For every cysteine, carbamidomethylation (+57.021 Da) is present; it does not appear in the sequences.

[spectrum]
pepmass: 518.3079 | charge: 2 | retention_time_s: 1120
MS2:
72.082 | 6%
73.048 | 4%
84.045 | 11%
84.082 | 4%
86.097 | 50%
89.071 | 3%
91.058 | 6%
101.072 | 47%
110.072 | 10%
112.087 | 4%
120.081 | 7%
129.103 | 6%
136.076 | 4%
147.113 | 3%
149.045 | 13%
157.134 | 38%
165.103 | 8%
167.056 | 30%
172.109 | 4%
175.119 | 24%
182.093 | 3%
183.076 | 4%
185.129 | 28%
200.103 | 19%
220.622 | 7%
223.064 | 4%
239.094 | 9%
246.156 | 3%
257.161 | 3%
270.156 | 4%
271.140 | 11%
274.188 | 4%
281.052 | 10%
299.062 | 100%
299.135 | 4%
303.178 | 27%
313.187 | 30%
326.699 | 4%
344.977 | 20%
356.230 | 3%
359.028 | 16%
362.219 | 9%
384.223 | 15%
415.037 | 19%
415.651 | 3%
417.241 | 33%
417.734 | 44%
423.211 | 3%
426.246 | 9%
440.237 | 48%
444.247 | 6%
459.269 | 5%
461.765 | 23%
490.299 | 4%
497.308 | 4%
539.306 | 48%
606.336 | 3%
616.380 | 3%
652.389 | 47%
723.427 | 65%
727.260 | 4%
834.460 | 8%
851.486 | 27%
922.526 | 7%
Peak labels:
175.119: y_1 +R
246.156: y_2 +A
303.178: y_3 +G
440.237: y_4 +H
539.306: y_5 +V
270.156: y_5++
652.389: y_6 +L
326.699: y_6++
723.427: y_7 +A
362.219: y_7++
851.486: y_8 +Q
426.246: y_8++
922.526: y_9 +A
461.765: y_9++
185.129: b_2 +LA
313.187: b_3 +Q
384.223: b_4 +A
497.308: b_5 +L
423.211: y_4-NH3
834.460: y_8-NH3
417.734: y_8-NH3++
157.134: a_2
356.230: a_4
172.109: internal AQ-CO
200.103: internal AQ
271.140: internal AQA
72.082: imm(V)
84.045: imm(Q-NH3)
86.097: imm(L/I)
101.072: imm(Q)
110.072: imm(H)
112.087: imm(R-NH3)
ID: LAQALVHGAR [very high]
Elemental formula: C45H78N16O12
Monoisotopic mass: 1034.5985 Da
Error: +2.6 ppm
Matched intensity: 66%
Bonds covered: 9 of 9
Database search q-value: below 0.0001
Source protein: Threonine synthase (thrC, Q0RD96)
Protein's organism: Frankia alni
Precursor neutral mass: 1034.601 Da
Order taken from the database: none

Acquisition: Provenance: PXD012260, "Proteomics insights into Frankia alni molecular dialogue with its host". Sampled organism(s): Frankia alni ACN14a. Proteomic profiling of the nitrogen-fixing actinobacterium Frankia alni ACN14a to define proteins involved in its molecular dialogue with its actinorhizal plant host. The sample: strain: ACN14a. Proteins were cut into peptides with trypsin. Instrument used: Q Exactive.